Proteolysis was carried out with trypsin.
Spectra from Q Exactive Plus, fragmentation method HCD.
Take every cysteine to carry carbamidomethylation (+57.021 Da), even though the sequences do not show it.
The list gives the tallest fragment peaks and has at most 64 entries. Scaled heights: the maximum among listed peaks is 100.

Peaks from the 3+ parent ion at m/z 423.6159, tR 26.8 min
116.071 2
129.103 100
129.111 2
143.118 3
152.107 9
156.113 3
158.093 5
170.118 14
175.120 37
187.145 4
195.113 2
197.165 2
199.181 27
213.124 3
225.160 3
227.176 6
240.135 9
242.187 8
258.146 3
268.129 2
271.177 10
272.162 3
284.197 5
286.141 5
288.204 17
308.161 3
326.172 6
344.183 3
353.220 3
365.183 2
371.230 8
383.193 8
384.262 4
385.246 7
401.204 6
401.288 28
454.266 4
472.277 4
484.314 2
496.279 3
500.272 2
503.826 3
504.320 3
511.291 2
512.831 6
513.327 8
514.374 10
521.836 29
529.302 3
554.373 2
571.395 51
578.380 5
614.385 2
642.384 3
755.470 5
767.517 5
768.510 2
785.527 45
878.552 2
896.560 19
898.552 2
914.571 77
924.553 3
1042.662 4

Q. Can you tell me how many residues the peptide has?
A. Number of residues: 10.

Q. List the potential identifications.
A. LLKEK[hydroxyisobutyryl]GLLLR
Reliability: very likely

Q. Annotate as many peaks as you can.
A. {"158.093": "y1-NH3+", "175.120": "y1+", "199.181": "a2+", "227.176": "b2+", "240.135": "int(KE-H2O)", "242.187": "int(LK)", "258.146": "int(KE)", "271.177": "y2-NH3+", "272.162": "int(K[hydroxyisobutyryl]G)", "284.197": "int(GLL)", "288.204": "y2+", "326.172": "int(EK[hydroxyisobutyryl]-H2O)", "344.183": "int(EK[hydroxyisobutyryl])", "353.220": "int(LKE-H2O)", "371.230": "int(LKE)", "383.193": "int(EK[hydroxyisobutyryl]G-H2O)", "384.262": "y3-NH3+", "385.246": "int(K[hydroxyisobutyryl]GL)", "401.204": "int(EK[hydroxyisobutyryl]G)", "401.288": "y3+", "454.266": "int(KEK[hydroxyisobutyryl]-H2O)", "472.277": "int(KEK[hydroxyisobutyryl])", "484.314": "b4+", "512.831": "y8-H2O++", "513.327": "y8-NH3++", "514.374": "y4+", "521.836": "y8++", "529.302": "int(KEK[hydroxyisobutyryl]G)", "554.373": "y5-NH3+", "571.395": "y5+", "578.380": "y9++", "755.470": "b6+", "785.527": "y6+", "896.560": "y7-H2O+", "914.571": "y7+", "1042.662": "y8+"}

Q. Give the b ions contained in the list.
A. b2, b4 and b6.

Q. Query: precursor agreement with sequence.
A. The mass error is +2.4 ppm, as the calculated m/z is 423.6149.

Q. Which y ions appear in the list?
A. y1, y2, y3, y4, y5, y6, y7, y8 and y9.